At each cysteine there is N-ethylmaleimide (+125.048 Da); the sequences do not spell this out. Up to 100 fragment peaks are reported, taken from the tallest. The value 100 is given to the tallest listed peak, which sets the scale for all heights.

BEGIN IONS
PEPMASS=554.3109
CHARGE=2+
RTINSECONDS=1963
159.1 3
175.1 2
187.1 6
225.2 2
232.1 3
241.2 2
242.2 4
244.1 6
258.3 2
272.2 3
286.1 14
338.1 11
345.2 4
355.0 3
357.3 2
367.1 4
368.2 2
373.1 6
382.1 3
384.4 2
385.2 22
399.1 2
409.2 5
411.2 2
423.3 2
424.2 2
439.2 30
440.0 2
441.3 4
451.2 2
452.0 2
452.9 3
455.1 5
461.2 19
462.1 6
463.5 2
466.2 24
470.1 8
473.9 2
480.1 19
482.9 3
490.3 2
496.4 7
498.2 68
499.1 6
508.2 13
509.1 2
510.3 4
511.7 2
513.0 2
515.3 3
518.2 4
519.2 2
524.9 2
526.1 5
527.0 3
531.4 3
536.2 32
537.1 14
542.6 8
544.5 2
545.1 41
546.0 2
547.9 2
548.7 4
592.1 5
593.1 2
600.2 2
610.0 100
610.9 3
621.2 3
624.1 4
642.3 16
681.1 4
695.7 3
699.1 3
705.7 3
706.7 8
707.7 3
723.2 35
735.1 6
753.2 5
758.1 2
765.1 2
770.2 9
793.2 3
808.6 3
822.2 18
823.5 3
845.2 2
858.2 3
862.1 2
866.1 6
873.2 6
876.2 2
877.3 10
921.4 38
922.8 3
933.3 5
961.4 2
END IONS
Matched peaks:
y1	175.1
y2	338.1
y3	409.2
y4	466.2
y6	610.0
y7	723.2
y8	822.2
y9	921.4
y9++	461.2
b2	187.1
b3	286.1
b4	385.2
b5	498.2
b7	642.3
b9	770.2
b10	933.3
y6-H2O	592.1
b4-H2O	367.1
b5-H2O	480.1
b7-H2O	624.1
a5	470.1
prec-H2O++	545.1
b5 M+1	499.1
y6 M+1	610.9
Putative peptide: SVVVLGSGAYR (very high, 99%)
PTMs: none
Formula: C49H82N14O15
Error: -1.0 ppm
Share of listed intensity explained: 59%
Backbone bonds with an ion: 8 of 10
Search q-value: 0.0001
Residues whose order the peaks leave open: S1-V2, G6-S7

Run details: The sample was digested using trypsin. Fragmentation by CID; spectra measured on Orbitrap Fusion Lumos. Fragment masses are of low resolution, good to about 0.5 m/z.